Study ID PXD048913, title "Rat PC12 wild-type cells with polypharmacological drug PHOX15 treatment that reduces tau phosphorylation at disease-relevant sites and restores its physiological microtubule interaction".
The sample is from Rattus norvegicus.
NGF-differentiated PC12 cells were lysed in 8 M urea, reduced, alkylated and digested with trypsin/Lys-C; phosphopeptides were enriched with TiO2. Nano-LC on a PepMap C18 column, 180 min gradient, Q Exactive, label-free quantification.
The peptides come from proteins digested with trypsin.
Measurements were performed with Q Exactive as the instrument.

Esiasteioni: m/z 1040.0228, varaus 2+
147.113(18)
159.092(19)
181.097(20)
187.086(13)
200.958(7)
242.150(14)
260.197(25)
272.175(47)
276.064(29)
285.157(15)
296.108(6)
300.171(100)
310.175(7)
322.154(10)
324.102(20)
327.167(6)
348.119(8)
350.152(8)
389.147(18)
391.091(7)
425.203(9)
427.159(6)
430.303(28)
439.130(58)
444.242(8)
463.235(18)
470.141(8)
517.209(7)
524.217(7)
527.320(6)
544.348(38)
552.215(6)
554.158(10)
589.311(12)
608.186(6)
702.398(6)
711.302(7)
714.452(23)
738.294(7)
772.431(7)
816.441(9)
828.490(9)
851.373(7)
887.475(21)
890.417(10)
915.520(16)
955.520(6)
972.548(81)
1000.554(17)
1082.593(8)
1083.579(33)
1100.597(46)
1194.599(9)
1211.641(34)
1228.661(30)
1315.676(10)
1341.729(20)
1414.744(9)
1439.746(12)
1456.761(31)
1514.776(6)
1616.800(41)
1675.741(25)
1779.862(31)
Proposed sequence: LWYC(+57.02)DLQQGSNGINGILK, 99%
Mods: carbamidomethylation on C4 | Molecular formula: C92H143N25O28S | Error: +2.7 ppm | Backbone bonds with an ion: 14 of 17 | Protein: Prolyl endopeptidase (Prep, O70196) | Location: 261-278 | Neutral mass: 2078.031 Da | Residues whose order the peaks leave open: L1-W2, G12-I13, G15-I16
Peaks accounted for:
147.11	y1
159.09	imm(W)
242.15	int. LQ
260.20	y2
272.18	a2
276.06	int. C(+57.02)D
285.16	int. NGI
296.11	int. YC(+57.02)-CO
300.17	b2
322.15	int. WY-CO
324.10	int. YC(+57.02)
350.15	int. WY
389.15	int. C(+57.02)DL
430.30	y4
439.13	int. YC(+57.02)D
463.24	b3
517.21	int. C(+57.02)DLQ
527.32	y5-NH3
544.35	y5
552.22	int. YC(+57.02)DL
714.45	y7
738.29	b5
828.49	y8
851.37	b6
915.52	y9
955.52	y10-NH3
972.55	y10
1082.59	y11-H2O
1083.58	y11-NH3
1100.60	y11
1211.64	y12-NH3
1228.66	y12
1341.73	y13
1439.75	y14-NH3
1456.76	y14
1616.80	y15
1779.86	y16